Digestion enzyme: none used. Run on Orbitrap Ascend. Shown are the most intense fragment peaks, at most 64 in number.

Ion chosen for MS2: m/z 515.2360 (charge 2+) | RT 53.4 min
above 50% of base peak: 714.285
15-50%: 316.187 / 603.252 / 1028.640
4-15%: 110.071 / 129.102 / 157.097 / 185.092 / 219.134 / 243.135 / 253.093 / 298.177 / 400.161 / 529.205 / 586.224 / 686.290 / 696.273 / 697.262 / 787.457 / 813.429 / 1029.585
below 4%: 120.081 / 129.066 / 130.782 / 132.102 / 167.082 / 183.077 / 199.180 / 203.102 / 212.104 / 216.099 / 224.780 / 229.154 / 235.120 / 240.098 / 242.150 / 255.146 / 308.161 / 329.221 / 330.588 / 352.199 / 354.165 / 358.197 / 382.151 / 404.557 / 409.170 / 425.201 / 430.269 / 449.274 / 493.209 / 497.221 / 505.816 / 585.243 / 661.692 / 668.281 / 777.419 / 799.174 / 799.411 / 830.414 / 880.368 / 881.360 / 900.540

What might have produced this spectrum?
HDFEGQPSL - 0.99

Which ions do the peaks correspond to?
714.285	b6
316.187	y3
529.205	b4
185.092	internal PS
253.093	b2
586.224	b5
157.097	internal PS-CO
110.071	imm H
219.134	y2
696.273	b6-H2O
686.290	a6
400.161	b3
697.262	b6-NH3
298.177	y3-H2O
382.151	b3-H2O
120.081	imm F
167.082	internal PS-H2O
132.102	y1

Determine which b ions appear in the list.
b2, b3, b4, b5 and b6.